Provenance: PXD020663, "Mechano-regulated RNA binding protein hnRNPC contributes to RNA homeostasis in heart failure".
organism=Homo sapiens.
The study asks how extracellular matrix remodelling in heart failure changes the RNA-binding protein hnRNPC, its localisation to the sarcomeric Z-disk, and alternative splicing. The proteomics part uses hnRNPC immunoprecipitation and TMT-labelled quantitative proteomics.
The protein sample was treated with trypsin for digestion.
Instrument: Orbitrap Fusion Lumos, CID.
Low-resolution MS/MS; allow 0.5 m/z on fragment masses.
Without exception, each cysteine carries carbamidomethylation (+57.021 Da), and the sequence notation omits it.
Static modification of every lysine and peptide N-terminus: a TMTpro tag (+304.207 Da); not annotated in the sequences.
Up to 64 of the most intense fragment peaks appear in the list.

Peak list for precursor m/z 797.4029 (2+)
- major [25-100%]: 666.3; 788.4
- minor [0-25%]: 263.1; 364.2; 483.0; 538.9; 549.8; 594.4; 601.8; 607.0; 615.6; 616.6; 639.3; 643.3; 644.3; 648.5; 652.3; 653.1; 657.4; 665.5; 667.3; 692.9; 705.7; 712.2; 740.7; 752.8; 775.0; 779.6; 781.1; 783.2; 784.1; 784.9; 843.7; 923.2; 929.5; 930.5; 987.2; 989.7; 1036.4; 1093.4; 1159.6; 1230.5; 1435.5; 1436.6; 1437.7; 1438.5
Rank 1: SMAASGNLGHTPF, probability 99%
Modified residues: only the fixed ones
Elemental formula: C63[13C]7H109N17[15N]2O21S
Monoisotopic mass: 1592.7942 Da
Bonds covered: 7 of 12
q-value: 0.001
Protein match: Cytochrome b-c1 complex subunit 2, mitochondrial (UQCRC2, P22695)
Protein's organism: Homo sapiens
Precursor neutral mass: 1592.791 Da
Labelled peaks: y2 263.1, y12++ 601.8, b10++ 615.6, b11-H2O++ 657.4, b4 665.5, b11++ 666.3, precursor-H2O++ 788.4, b7 923.2, b8 1036.4, b9 1093.4, b10 1230.5